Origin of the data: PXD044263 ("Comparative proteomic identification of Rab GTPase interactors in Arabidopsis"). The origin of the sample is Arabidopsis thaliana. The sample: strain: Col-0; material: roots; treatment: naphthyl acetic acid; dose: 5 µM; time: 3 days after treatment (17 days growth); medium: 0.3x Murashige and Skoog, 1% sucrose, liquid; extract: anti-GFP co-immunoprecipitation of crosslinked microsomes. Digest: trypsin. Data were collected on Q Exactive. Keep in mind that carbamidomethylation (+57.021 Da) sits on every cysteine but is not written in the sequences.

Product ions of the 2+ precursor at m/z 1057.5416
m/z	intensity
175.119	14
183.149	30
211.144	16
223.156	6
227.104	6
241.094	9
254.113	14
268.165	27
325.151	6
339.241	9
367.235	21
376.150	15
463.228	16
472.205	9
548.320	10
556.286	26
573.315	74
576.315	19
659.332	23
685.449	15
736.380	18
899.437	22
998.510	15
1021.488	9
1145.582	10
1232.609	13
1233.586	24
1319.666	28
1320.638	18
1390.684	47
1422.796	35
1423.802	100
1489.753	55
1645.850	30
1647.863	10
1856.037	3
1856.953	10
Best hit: NGSPIGVVASSFVYYPPGFR [99%]
Mods: none
Formula: C100H144N24O27
Calculated mass: 2113.0633 Da
Explained intensity: 53%
Cleavages seen: 10 of 19
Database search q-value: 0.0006
Protein match: Myrosinase 5 (TGG5, Q3ECS3)
Position in protein: 380-399
Order not fixed by the main ion series: N1-I5, G6-V7, A9-S10, P16-F19
Matched peaks:
175.119	14	y1
183.149	30	PI-CO internal
211.144	16	PI internal
223.156	6	n/a
227.104	6	n/a
241.094	9	b3-H2O
254.113	14	n/a
268.165	27	PIG internal
325.151	6	n/a
339.241	9	n/a
367.235	21	PIGV internal
376.150	15	n/a
463.228	16	n/a
472.205	9	n/a
548.320	10	n/a
556.286	26	y5-NH3
573.315	74	y5
576.315	19	n/a
659.332	23	n/a
685.449	15	n/a
736.380	18	y6
899.437	22	y7
998.510	15	y8
1021.488	9	n/a
1145.582	10	y9
1232.609	13	y10
1233.586	24	n/a
1319.666	28	n/a
1320.638	18	n/a
1390.684	47	y12
1422.796	35	n/a
1423.802	100	n/a
1489.753	55	y13
1645.850	30	y15
1647.863	10	n/a
1856.037	3	n/a
1856.953	10	n/a